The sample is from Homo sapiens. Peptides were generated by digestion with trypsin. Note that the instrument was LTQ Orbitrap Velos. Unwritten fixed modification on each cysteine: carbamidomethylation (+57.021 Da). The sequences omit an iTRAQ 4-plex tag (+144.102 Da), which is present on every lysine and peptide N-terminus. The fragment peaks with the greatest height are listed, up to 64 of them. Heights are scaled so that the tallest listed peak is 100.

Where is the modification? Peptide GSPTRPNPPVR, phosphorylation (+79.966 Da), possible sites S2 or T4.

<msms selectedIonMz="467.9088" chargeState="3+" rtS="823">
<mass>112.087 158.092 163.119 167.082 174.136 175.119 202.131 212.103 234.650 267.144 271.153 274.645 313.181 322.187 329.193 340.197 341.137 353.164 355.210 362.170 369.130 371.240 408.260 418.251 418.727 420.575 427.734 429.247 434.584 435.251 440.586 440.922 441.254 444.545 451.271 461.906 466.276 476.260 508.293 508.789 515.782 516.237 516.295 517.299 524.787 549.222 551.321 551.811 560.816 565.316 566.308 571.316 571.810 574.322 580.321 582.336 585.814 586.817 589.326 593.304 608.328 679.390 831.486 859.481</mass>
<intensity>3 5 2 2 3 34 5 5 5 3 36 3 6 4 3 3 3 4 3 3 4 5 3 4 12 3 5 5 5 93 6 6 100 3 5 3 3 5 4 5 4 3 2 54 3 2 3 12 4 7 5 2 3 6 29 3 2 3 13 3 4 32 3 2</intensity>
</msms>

A fit to b2 at 369.130 and y9^2 at 517.299 is obtained with S2 and not with T4. Modification site S2, peptide GS[+79.9663]PTRPNPPVR.

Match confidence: 0.99
Ion assignments:
- 112.087: Imm-R-17
- 158.092: y1-17
- 174.136: a1
- 175.119: y1
- 202.131: b1
- 212.103: int. PN
- 234.650: y4^2
- 271.153: b2-98
- 313.181: b5-98^2
- 340.197: y6^2
- 341.137: a2
- 353.164: b5-18^2
- 355.210: int. PTR
- 362.170: b5^2
- 369.130: b2
- 371.240: y3
- 418.251: y7^2
- 418.727: b7-98^2
- 435.251: precursor-98^3
- 451.271: y4-17
- 461.906: precursor-18^3
- 508.293: y9-18^2
- 508.789: y9-17^2
- 515.782: b9-98^2
- 517.299: y9^2
- 549.222: b4-18
- 551.811: y10-98^2
- 566.308: int. PTRPN
- 582.336: y5
- 679.390: y6